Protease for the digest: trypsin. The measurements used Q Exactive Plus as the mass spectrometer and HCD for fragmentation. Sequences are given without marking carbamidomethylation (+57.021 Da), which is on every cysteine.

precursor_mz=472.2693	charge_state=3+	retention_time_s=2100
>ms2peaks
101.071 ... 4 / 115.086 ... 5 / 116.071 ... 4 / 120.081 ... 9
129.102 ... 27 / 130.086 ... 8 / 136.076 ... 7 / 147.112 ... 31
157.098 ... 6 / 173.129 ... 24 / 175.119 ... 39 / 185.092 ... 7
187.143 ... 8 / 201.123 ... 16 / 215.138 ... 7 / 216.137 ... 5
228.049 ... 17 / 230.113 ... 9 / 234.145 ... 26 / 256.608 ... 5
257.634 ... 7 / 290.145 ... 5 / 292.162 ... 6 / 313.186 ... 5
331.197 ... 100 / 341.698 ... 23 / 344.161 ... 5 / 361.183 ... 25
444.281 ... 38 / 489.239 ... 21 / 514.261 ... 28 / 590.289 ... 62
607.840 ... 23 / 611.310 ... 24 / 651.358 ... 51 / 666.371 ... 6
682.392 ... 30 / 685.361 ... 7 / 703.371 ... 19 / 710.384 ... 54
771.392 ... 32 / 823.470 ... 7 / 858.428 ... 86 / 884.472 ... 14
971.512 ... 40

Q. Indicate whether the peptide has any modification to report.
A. None to report.

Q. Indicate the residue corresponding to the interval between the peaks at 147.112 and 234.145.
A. Here the gap is 87.033, a match for serine (S) with its residue mass of 87.032.

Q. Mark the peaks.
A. 129.102 [y1-H2O] | 130.086 [y1-NH3] | 147.112 [y1] | 157.098 [y3-H2O²⁺] | 173.129 [a2] | 201.123 [b2] | 234.145 [y2] | 313.186 [y3-H2O] | 331.197 [y3] | 444.281 [y4] | 607.840 [y11²⁺] | 651.358 [y12²⁺] | 971.512 [b9]

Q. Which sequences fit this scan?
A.
1. LSGDRLTLDIPSK	very strong
Probably mixed in: LERDPVITQADR, charge 3, m/z 471.59; its peaks: 175.119 [y1] | 290.145 [y2] | 361.183 [y3] | 489.239 [y4] | 514.261 [b4] | 590.289 [y5] | 611.310 [b5] | 703.371 [y6] | 710.384 [b6] | 823.470 [b7]